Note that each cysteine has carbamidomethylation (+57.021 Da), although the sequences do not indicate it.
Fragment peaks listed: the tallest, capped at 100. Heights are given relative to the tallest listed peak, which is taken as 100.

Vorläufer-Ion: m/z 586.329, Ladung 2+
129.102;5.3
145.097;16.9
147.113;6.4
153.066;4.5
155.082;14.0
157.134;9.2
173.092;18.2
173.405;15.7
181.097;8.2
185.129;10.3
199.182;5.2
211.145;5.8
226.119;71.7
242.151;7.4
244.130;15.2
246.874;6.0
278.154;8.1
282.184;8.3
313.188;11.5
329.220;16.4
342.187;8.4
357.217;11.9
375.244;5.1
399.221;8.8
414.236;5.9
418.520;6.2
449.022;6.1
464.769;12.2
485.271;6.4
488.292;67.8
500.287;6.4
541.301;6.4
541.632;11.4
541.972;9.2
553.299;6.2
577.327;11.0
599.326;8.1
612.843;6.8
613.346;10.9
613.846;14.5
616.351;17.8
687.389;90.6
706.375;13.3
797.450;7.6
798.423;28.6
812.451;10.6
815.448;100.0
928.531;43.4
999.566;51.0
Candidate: ATALQAQPLMK
Probability correct: 99%
Runners-up: none close
Modifications: none; Intensity explained: 80%; Cleavages seen: 8 of 10; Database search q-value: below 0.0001; Source protein: D-aminopeptidase (dppA, A0A0D8FT29); Location: 158-168; Neutral mass: 1170.643 Da
Labelled peaks:
129.102: y1-H2O
145.097: a2
147.113: y1
155.082: b2-H2O
157.134: int(AL-CO)
173.092: b2
185.129: int(AL)
211.145: int(PL)
226.119: b3-H2O
242.151: int(LQ)
244.130: b3
278.154: y2
313.188: int(ALQ)
329.220: a4
342.187: int(PLM)
357.217: b4
414.236: int(TALQ)
464.769: y8 2+
485.271: b5
488.292: y4
500.287: y9 2+
577.327: parent-H2O 2+
599.326: y5-NH3
616.351: y5
687.389: y6
798.423: y7-NH3
815.448: y7
928.531: y8
999.566: y9

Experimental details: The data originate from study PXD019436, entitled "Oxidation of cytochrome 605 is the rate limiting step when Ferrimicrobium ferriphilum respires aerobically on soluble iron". The material is from Ferrimicrobium acidiphilum DSM 19497. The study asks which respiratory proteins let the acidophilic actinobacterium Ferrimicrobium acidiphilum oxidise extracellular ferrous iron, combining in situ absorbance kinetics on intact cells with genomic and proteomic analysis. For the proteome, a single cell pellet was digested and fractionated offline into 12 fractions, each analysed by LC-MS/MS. Recorded for this sample: strain: DSM 19497; material: cells. Peptides were produced with trypsin as the protease. Spectra from Orbitrap Fusion, fragmentation method HCD.